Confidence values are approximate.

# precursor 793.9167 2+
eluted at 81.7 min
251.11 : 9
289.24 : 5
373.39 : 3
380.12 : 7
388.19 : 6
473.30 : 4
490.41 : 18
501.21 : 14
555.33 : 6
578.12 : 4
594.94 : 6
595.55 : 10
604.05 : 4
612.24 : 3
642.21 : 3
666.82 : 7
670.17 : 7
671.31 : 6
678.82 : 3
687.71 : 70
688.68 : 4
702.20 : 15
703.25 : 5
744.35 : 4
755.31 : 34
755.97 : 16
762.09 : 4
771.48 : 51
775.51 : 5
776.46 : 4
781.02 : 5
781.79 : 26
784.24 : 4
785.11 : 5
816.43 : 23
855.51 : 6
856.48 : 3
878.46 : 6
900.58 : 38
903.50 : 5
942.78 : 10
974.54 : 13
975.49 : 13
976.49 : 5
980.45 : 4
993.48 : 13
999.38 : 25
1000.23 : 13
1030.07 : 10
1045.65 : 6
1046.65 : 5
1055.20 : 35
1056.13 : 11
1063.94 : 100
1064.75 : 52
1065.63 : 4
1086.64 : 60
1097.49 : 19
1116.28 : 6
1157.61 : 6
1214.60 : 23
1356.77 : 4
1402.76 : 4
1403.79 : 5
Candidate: VIC[Carbamidomethyl]GAWEPAITIEK - very strong
Modified residues: carbamidomethylation on C3
Precursor error: +0.9 ppm
Backbone bonds with an ion: 6 of 13
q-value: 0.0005
Protein match: Regulatory protein SIR3 (SIR3, P06701)
Location: 909-922
Organism: Saccharomyces cerevisiae
Residues the ladder does not order: V1-C3, P8-I10, T11-K14
Labelled peaks: b3+ 373.39 | y4+ 490.41 | b5+ 501.21 | y12++ or b6+ 687.71 | y7+ 771.48 | parent-H2O++ 785.11 | b7+ 816.43 | y8+ 900.58 | y9+ 1086.64 | b10+ 1097.49 | y10+ 1157.61 | y11+ 1214.60 | y12-H2O+ 1356.77

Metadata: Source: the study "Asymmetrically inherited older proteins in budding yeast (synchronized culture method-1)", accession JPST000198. The biological material was derived from Saccharomyces cerevisiae. The sample: material: daughter cells; treatment: alpha-factor synchronization; time: one cell cycle after G1 release; fraction: fraction 5. Protease: trypsin. The mass spectrometer used for acquisition was LTQ Orbitrap. MS2 resolution: low (0.5 m/z tolerance).